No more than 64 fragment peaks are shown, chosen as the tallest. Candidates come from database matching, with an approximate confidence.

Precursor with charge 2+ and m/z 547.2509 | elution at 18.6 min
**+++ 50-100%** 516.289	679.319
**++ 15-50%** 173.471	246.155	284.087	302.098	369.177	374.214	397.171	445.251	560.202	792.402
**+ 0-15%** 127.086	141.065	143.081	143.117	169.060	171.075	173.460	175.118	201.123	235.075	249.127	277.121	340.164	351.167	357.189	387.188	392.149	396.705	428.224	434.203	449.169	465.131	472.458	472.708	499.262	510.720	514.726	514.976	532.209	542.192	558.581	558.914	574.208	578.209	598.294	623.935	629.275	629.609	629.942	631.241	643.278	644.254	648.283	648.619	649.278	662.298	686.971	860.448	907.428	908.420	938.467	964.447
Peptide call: EGDLM[Dioxidation]AAQAR 0.90
Modifications: dioxidation on M5 | Elemental formula: C42H72N14O18S | Calculated mass: 1092.4870 Da | Mass error: +0.3 ppm | Matched intensity: 74% | Cleavages seen: 9 of 9 | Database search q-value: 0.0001 | Observed mass: 1092.487 Da | Order taken from the database: none
Annotation: 175.118 y1 +R, 246.155 y2 +A, 374.214 y3 +Q, 445.251 y4 +A, 516.289 y5 +A, 679.319 y6 +M[Dioxidation], 340.164 y6(2+), 792.402 y7 +L, 396.705 y7(2+), 907.428 y8 +D, 964.447 y9 +G, 302.098 b3 +EGD, 578.209 b5 +LM[Dioxidation], 357.189 y3-17, 428.224 y4-17, 499.262 y5-17, 662.298 y6-17, 169.060 b2-18, 284.087 b3-18, 397.171 b4-18, 560.202 b5-18, 631.241 b6-18, 143.081 int(AA), 235.075 int(M[Dioxidation]A), 249.127 int(LM[Dioxidation]-28), 277.121 int(LM[Dioxidation]), 392.149 int(DLM[Dioxidation]), 449.169 int(GDLM[Dioxidation])

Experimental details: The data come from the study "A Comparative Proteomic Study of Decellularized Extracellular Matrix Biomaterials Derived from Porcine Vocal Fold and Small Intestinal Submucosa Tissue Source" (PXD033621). The sample under study is from Sus scrofa. Sample conditions: material: small intestinal submucosa; treatment: decellularized (commercial). Proteins were subjected to digestion with trypsin. Instrument | Orbitrap Fusion.